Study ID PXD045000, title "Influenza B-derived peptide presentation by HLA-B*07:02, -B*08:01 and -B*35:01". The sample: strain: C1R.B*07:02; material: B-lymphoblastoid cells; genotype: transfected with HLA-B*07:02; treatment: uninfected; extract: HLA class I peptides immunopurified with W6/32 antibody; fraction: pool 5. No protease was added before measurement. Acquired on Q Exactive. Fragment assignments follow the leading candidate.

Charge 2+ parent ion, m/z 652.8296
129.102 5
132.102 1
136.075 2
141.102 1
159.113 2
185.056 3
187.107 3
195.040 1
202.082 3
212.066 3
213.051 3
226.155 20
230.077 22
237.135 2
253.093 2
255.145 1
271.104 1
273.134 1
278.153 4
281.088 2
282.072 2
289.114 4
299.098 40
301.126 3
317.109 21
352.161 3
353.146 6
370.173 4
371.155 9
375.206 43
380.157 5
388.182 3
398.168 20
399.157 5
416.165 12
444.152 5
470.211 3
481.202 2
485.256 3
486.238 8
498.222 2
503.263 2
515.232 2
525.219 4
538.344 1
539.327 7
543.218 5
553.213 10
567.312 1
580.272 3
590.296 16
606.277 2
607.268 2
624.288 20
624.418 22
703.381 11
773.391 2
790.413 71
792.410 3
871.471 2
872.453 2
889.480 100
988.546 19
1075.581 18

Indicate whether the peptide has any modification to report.
Nope.

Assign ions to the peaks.
y2+ +KM (278.153), y3+ +P (375.206), y4+ +Q (503.263), y5+ +S (590.296), y6+ +L (703.381), y7+ +S (790.413), y8+ +V (889.480), y9+ +V (988.546), y10+ +S (1075.581), b2+ +DN (230.077), b3+ +S (317.109), y4-H2O+ (485.256), y4-NH3+ (486.238), y7-NH3+ (773.391), y8-H2O+ (871.471), y8-NH3+ (872.453), b2-H2O+ (212.066), b2-NH3+ (213.051), b3-H2O+ (299.098), b4-H2O+ (398.168), b5-NH3+ (498.222), a2+ (202.082), a3+ (289.114), internal-SV-CO (159.113), internal-SV (187.107), internal-PK (226.155)

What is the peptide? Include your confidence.
DNSVVSLSQPKM (prob. 0.99)

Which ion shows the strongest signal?
What appears at m/z 889.480 is y8+, namely the last 8 residues (VSLSQPKM), charge 1+.

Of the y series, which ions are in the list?
y2, y3, y4, y5, y6, y7, y8, y9 and y10.